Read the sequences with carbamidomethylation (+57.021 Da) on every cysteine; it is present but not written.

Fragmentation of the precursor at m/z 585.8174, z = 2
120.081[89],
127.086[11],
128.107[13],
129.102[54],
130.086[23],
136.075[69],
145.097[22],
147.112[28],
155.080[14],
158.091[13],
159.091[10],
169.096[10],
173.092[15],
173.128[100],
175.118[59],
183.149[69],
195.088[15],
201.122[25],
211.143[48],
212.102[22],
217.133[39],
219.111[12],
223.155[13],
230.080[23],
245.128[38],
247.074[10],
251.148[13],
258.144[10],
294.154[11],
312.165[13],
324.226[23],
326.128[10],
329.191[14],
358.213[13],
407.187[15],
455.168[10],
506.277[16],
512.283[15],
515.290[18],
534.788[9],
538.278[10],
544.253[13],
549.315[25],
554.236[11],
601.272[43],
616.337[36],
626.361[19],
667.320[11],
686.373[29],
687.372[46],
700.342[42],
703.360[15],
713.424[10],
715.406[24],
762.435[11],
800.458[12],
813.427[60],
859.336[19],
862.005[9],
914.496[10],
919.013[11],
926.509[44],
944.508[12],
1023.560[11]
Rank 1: FPLLVGHMEK [99%]
Modified residues: none; Formula: C55H87N13O13S; Mass error: -5.5 ppm; Intensity explained: 37%; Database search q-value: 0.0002; Organism: Mus musculus
Interpreted peaks:
147.112 → y(1)
544.253 → y(4)
601.272 → y(5)
700.342 → y(6)
813.427 → y(7)
926.509 → y(8)
1023.560 → y(9)
512.283 → y(9)++
245.128 → b(2)
358.213 → b(3)
129.102 → y(1)-H2O
130.086 → y(1)-NH3
258.144 → y(2)-H2O
217.133 → a(2)
294.154 → int(VGH)
324.226 → int(PLL)
326.128 → int(GHM)
455.168 → int(GHME)
120.081 → immonium F
Likely interfering peptide: KTSSGLELQVVTSVPGR/3 at m/z 586.66, with y(1) 175.118, y(3) 329.191, y(5) 515.290, y(6) 616.337, b(7) 703.360, y(7) 715.406, b(9) 944.508

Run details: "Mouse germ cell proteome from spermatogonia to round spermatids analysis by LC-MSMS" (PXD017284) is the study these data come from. Taxon: Mus musculus. The protease here was trypsin. Precursors were fragmented using HCD; instrument: Q Exactive HF.